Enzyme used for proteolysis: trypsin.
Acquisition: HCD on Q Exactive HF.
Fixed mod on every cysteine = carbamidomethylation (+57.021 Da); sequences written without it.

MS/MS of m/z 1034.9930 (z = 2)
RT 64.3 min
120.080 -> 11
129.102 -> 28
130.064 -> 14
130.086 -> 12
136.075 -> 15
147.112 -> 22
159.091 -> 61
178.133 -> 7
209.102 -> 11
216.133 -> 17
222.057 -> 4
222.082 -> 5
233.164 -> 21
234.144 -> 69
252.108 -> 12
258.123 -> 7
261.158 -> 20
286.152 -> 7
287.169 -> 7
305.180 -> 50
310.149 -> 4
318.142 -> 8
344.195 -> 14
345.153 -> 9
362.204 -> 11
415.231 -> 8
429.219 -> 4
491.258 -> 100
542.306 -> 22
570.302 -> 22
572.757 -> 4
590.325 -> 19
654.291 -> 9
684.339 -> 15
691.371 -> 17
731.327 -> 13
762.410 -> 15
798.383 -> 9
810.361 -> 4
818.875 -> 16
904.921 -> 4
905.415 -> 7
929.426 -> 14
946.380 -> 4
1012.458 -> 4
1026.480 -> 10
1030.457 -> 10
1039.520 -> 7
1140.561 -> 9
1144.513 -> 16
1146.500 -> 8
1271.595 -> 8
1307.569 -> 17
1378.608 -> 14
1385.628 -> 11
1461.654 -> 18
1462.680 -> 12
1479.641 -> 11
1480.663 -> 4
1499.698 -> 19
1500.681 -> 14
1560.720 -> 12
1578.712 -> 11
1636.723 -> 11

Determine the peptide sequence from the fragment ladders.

Precursor: m/z 1034.9930; charge: 2+; neutral mass: 2067.971 Da.

y series, C-terminal end first, starting from the mass of water plus a proton (19.018):
y1 147.112: +128.094 = K
y2 234.144: +87.032 = S
y3 305.180: +71.036 = A
y4 491.258: +186.078 = W
y5 590.325: +99.067 = V
y6 691.371: +101.046 = T
y7 762.410: +71.039 = A
y9 1039.520: +277.110 = tentatively N + Y, order unknown
y10 1140.561: +101.041 = T
y11 1271.595: +131.034 = M
y12 1385.628: +114.033 = N
y14 1636.723: +251.095 = tentatively H + N, order unknown
From the last y ion up to MH+: 432.26 = an unread stretch

For the b series, read from the N-terminus and start from a proton (1.007):
b2 261.158: +260.151 = tentatively F + L/I, order unknown
b3 362.204: +101.046 = T
b5 570.302: +208.098 = tentatively A + H, order unknown
b6 684.339: +114.037 = N
b7 798.383: +114.044 = N
b8 929.426: +131.043 = M
b9 1030.457: +101.031 = T
b10 1144.513: +114.056 = N
b11 1307.569: +163.056 = Y
b12 1378.608: +71.039 = A
b13 1479.641: +101.033 = T
b14 1578.712: +99.071 = V

Joining the ladders at b 362.204 and y 1636.723: 71.06 = A
Joining the ladders at b 570.302 and y 1636.723: 137.04 = H

What the steps support is [260.151 Da]TAHNNMTNYATVWASK; they leave the rest open.

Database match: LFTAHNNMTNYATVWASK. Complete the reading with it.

- LF: calculated 260.152, observed 260.151
The peptide's calculated mass is 2067.984 Da.

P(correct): 99%
Ions assigned: {"y4": 491.26, "y2": 234.14, "Imm-W": 159.09, "y3": 305.18, "y1-H2O": 129.10, "b5": 570.30, "y1": 147.11, "a5": 542.31, "a2": 233.16, "b2": 261.16, "y13": 1499.70, "y5": 590.33, "b13-H2O": 1461.65, "b11": 1307.57, "y6": 691.37, "y2-H2O": 216.13, "y14(2+)": 818.88, "b10": 1144.51, "y7": 762.41, "Imm-Y": 136.08, "b6": 684.34, "b12": 1378.61, "b3-H2O": 344.20, "b8": 929.43, "b13-H2O(2+)": 731.33, "b14-H2O": 1560.72, "int. HN": 252.11, "y1-NH3": 130.09, "int. AH": 209.10, "b3": 362.20, "Imm-F": 120.08, "b13": 1479.64, "y14": 1636.72, "y12": 1385.63, "b14": 1578.71, "b9": 1030.46, "precursor-NH3(2+)": 1026.48, "b7": 798.38, "int. WAS": 345.15, "y10": 1140.56, "b11(2+)": 654.29, "y11": 1271.60, "b4-H2O": 415.23, "int. VW": 286.15, "y9": 1039.52, "y3-H2O": 287.17, "int. WA": 258.12, "int. TAH": 310.15, "y14-NH3(2+)": 810.36, "b9-H2O": 1012.46, "b10(2+)": 572.76, "y16(2+)": 904.92}